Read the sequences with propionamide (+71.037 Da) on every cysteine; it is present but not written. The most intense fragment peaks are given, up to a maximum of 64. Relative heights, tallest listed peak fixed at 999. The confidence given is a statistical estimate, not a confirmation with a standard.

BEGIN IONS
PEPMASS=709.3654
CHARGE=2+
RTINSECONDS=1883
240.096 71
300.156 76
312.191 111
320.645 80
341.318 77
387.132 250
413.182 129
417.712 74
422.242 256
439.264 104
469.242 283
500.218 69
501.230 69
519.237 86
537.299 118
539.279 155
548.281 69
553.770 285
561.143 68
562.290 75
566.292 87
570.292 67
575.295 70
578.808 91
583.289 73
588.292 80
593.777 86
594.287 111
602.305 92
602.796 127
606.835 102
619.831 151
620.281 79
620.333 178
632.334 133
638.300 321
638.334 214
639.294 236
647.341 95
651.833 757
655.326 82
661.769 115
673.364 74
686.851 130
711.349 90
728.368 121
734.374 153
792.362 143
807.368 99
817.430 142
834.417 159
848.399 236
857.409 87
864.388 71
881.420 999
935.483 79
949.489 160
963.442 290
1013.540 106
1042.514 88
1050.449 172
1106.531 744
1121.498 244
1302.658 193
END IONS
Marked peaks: 312.191: y3 +PVP; 537.299: y5 +PQ; 949.489: y9; 469.242: b5; 566.292: b6 +P; 734.374: b8 +PA; 881.420: b9 +M[Oxidation]; 1106.531: b11 +PQ; 553.770: b11^2; 602.305: b12^2 +P; 1302.658: b13 +V; 651.833: b13^2; 422.242: y4-H2O; 548.281: b6-H2O; 864.388: b9-NH3; 593.777: b12-NH3^2; 638.300: int(PPAM[Oxidation]PQ)
Peptide candidates: {"GGKPEPPAM[Oxidation]PQPVP": "95%", "GGKPEPP[Oxidation]AMPQPVP": "5%"}
Modified residues: oxidation on M9
Chemical formula: C63H100N16O19S
Calculated monoisotopic mass: 1416.7071 Da
Error: +6.4 ppm
Bond coverage: 7 of 13
Precursor neutral mass: 1416.716 Da

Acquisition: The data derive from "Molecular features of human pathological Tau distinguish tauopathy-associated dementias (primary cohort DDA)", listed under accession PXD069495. Sample species: Homo sapiens. Experimental condition: material: cerebral cortex; clinical group: Alzheimer disease; extract: sarkosyl-insoluble fraction. Peptides were generated by digestion with trypsin. The experiment used timsTOF Pro as its mass spectrometer.